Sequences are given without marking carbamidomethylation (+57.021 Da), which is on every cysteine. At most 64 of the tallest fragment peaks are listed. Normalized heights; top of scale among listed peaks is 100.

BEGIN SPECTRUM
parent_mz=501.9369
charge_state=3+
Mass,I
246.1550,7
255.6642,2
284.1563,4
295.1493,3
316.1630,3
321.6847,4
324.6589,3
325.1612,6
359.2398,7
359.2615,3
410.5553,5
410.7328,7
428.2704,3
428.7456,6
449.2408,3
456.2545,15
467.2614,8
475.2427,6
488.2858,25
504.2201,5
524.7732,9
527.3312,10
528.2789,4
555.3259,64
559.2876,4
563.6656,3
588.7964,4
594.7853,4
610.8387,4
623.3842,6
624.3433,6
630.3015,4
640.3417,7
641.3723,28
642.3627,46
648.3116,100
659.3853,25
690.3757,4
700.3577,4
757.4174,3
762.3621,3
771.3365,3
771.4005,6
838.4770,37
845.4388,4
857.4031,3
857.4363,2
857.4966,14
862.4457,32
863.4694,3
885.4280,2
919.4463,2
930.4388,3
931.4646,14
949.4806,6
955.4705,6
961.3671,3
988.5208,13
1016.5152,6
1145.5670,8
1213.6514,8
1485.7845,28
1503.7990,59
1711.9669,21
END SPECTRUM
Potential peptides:
1. RGLEVSK(+86.04)CEIAR | good
Mods: hydroxyisobutyrylation on K7 | Molecular formula: C62H110N20O21S | Error: +0.9 ppm | Bond coverage: 7 of 11 | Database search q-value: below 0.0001 | Measured neutral mass: 1502.789 Da | Residues whose order the peaks leave open: R1-E4, A11-R12
Peak labels:
246.16  y2
359.24  y3
488.29  y4
648.31  y5
324.66  y5++
862.45  y6
949.48  y7
475.24  y7++
524.77  y8++
456.25  b4
555.33  b5
642.36  b6
321.68  b6++
428.75  b7++
1016.52  b8
1145.57  b9
630.30  y5-H2O
931.46  y7-H2O
624.34  b6-H2O
838.48  b7-H2O
527.33  a5
988.52  a8
1503.80  precursor

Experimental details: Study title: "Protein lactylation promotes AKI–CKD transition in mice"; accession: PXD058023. Origin (species): Mus musculus. Experimental condition: material: kidney. Proteolytic enzyme: trypsin. Run on timsTOF Pro. Charge deconvolution was applied to those fragments whose charge was readable.